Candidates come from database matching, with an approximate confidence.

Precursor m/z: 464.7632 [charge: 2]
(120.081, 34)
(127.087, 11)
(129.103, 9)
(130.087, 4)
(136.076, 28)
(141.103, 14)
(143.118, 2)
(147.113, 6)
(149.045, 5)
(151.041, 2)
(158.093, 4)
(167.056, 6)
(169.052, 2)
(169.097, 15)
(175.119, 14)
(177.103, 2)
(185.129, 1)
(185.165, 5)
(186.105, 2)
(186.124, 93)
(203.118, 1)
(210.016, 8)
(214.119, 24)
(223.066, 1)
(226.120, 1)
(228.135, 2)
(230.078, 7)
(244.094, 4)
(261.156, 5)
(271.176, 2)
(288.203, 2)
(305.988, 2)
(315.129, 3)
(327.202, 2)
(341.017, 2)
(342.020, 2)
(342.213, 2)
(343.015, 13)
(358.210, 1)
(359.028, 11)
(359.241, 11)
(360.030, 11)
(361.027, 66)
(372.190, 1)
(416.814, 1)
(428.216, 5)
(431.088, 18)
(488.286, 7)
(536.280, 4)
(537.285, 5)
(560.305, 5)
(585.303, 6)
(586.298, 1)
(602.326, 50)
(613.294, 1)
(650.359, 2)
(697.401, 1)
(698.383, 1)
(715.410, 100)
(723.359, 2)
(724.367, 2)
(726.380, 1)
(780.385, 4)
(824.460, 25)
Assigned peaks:
715.410  y(6)+
186.124  a(2)+
602.326  y(5)+
214.119  b(2)+
175.119  y(1)+
359.241  y(3)+
488.286  y(4)+
585.303  y(5)-NH3+
428.216  internal-INEA
244.094  internal-NE
158.093  y(1)-NH3+
315.129  internal-NEA
342.213  y(3)-NH3+
228.135  internal-IN
271.176  y(2)-NH3+
327.202  b(3)+
288.203  y(2)+
698.383  y(6)-NH3+
697.401  y(6)-H2O+
185.129  internal-AI
358.210  y(6)++
Ranked matches: {"NVINEAIR": "confident"}
Mods: none | Precursor mass error: -2.1 ppm | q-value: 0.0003 | Organism: Clostridioides difficile | Neutral mass: 927.512 Da

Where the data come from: Organism of origin: Clostridioides difficile 630. Sample conditions: strain: 630; material: spores; extract: total spore proteins, urea 8 M. Digestion was done with trypsin. Spectra were recorded on Q Exactive HF using HCD fragmentation.